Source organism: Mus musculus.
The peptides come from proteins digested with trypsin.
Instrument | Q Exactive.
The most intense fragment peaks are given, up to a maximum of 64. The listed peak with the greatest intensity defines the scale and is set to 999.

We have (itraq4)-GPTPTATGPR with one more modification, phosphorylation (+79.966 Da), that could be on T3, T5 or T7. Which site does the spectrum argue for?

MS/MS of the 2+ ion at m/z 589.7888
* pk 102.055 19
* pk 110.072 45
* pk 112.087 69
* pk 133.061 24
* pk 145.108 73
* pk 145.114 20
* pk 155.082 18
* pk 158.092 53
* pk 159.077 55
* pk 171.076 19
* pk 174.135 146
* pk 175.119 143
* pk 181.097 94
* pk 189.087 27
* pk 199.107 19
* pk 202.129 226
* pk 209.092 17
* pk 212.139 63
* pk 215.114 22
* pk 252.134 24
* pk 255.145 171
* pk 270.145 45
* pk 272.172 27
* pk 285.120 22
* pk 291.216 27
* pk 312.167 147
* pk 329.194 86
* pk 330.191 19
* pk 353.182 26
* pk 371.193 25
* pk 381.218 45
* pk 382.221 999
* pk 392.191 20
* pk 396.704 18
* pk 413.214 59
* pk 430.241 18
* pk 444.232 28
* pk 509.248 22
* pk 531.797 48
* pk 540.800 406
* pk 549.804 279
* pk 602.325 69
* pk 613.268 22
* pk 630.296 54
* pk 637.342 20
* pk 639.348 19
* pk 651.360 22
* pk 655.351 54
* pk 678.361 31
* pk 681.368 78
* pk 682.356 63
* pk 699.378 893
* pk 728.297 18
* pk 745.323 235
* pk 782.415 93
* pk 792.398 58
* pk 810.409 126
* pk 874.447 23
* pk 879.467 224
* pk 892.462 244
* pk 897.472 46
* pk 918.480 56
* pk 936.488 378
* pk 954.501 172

On the basis of y6 at 602.325 and y7 at 699.378, the site that fits is T3, not T5. The ion evidence from y4 at 430.241, y6 at 602.325 and y7 at 699.378 matches a modified T3 and not a modification on T7. Position of the modification: T3. Written out: (itraq4)-GPT(ph)PTATGPR.

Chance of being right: 99%
Annotation: 382.22 -> b3-H3PO4, 699.38 -> y7, 540.80 -> p-H3PO4^2, 202.13 -> b1, 879.47 -> y9-H3PO4, 255.15 -> y2-NH3, 312.17 -> y3-NH3, 174.14 -> a1, 175.12 -> y1, 181.10 -> int(PT-H2O), 782.42 -> y8-H3PO4, 329.19 -> y3, 681.37 -> y7-H2O, 145.11 -> intact tag, 112.09 -> R-NH3 immonium, 602.33 -> y6, 682.36 -> y7-NH3, 413.21 -> y4-NH3, 159.08 -> int(TG), 158.09 -> y1-NH3, 270.15 -> int(PTA), 272.17 -> y2, 371.19 -> int(PTAT), 252.13 -> int(PTA-H2O), 651.36 -> b6-H3PO4, 199.11 -> int(PT), 430.24 -> y4, 155.08 -> int(GP)